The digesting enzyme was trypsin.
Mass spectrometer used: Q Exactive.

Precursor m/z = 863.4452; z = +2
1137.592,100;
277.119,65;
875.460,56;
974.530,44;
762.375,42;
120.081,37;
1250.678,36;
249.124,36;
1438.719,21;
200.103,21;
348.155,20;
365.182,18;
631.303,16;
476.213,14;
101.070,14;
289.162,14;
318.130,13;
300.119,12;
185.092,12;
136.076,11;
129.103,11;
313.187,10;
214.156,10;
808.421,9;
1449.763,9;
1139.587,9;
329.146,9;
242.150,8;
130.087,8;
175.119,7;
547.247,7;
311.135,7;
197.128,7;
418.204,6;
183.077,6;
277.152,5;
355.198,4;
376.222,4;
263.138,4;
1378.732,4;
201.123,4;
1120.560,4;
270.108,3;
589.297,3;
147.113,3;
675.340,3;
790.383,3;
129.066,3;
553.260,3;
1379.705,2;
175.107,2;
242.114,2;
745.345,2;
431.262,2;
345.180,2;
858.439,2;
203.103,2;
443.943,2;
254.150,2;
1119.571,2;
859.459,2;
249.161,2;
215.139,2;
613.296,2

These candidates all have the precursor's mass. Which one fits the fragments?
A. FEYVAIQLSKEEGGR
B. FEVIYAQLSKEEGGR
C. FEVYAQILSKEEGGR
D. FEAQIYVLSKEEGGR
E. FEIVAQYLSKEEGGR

Candidate D.

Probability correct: 0.99
Labelled peaks:
175.119 → y1
289.162 → y3
418.204 → y4
547.247 → y5
675.340 → y6
762.375 → y7
875.460 → y8
974.530 → y9
1137.592 → y10
1250.678 → y11
1378.732 → y12
1449.763 → y13
277.119 → b2
348.155 → b3
476.213 → b4
589.297 → b5
745.345 → y7-17
858.439 → y8-17
1119.571 → y10-18
1120.560 → y10-17
249.124 → a2
200.103 → internal AQ
201.123 → internal LS
214.156 → internal QI-28
242.150 → internal QI
249.161 → internal IY-28
263.138 → internal YV
277.152 → internal IY
311.135 → internal EAQ-18
313.187 → internal AQI
329.146 → internal EAQ
376.222 → internal IYV
101.070 → imm. Q
120.081 → imm. F
136.076 → imm. Y